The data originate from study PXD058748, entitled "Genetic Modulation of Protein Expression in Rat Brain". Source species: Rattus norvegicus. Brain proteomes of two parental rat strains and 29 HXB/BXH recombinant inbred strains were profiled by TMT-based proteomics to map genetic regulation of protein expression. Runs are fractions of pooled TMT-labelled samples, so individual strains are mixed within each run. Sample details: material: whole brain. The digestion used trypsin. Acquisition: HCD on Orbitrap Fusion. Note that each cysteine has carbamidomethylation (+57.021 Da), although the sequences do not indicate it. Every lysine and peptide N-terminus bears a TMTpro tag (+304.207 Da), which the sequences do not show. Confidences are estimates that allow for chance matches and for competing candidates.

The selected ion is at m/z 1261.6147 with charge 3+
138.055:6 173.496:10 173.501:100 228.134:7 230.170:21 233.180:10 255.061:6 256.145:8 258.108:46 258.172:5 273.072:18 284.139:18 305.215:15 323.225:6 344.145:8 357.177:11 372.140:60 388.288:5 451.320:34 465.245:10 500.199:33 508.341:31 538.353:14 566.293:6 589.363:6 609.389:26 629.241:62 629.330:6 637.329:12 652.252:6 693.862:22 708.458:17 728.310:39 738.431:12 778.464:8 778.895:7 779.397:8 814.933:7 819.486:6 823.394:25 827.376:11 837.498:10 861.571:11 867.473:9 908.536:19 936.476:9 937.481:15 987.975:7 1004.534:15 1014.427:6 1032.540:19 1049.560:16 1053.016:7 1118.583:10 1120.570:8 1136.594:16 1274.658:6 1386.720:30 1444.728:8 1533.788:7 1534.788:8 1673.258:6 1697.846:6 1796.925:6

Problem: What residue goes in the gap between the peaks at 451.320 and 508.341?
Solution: The difference is 57.021, which corresponds to glycine (G), residue mass 57.021.

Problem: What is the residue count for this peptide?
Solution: Residue count: 29.

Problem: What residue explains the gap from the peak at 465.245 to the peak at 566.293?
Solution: The distance between the peaks is 101.048, which fits the residue mass of threonine (T), 101.048.

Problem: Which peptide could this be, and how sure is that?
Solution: CTAGEILSHPWVSDDASQENNMQAEVTGK
ID confidence: 99%

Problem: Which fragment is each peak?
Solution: {"y1": 451.32, "y2": 508.34, "y3": 609.39, "y4": 708.46, "y5": 837.50, "y6": 908.54, "b1": 465.25, "b2": 566.29, "b3": 637.33, "b5": 823.39, "b6": 936.48, "b7": 1049.56, "b8": 1136.59, "b11++": 778.90, "y5-H2O": 819.49, "b8-H2O": 1118.58, "int(AGE)": 258.11, "cleaved tag": 305.22, "b11++ M+1": 779.40}

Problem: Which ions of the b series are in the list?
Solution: b1, b2, b3, b5, b6, b7, b8 and b11.

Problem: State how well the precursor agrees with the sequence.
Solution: Expected m/z 1261.6130; deviation +1.3 ppm.